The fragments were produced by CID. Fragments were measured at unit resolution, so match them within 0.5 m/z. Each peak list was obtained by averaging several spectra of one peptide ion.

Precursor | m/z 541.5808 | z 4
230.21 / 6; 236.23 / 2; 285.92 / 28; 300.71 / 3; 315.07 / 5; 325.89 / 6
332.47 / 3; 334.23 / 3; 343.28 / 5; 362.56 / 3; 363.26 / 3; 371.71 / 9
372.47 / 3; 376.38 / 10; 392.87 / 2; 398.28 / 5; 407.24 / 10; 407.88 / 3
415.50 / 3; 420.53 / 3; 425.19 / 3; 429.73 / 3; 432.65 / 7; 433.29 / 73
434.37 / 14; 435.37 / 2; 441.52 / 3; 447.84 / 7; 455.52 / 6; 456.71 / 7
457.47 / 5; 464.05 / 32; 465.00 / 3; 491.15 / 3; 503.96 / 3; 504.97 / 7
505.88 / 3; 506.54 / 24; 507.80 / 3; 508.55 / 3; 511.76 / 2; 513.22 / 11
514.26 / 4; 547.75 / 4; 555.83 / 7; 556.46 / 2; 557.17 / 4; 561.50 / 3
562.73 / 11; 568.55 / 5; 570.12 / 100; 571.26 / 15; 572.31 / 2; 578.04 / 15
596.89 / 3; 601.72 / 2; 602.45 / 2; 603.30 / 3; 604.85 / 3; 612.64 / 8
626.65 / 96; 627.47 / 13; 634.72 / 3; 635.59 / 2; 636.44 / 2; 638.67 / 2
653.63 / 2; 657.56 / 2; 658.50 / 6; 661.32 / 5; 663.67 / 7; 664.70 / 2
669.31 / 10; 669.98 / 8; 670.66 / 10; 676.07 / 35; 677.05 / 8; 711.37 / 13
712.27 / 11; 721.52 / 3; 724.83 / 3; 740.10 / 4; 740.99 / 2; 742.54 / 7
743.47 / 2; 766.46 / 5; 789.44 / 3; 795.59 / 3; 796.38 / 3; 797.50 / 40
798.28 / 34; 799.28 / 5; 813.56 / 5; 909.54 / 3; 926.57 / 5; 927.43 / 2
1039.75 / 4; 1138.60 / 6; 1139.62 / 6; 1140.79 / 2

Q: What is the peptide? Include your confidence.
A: [TMT6plex]-LRELANLVIVAGDHGK[TMT6plex] - almost certain

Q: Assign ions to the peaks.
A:
376.38  y1
433.29  y2
285.92  y3^2+
742.54  y5
813.56  y6
513.22  y8^2+
562.73  y9^2+
926.57  b6
464.05  b6^2+
1039.75  b7
626.65  b9^2+
676.07  b10^2+
711.37  b11^2+
797.50  b13^2+
578.04  b14^3+
371.71  y5^2+ or b4^2+
407.24  y6^2+ or b5^2+
570.12  b8^2+ or y3
434.37  y2 iso1
743.47  y5 iso1
927.43  b6 iso1

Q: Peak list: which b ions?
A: b6, b7, b9, b10, b11, b13 and b14.

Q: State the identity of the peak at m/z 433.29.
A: The peak at m/z 433.29 is assigned to y2, which represents the last 2 residues (GK), charge 1+.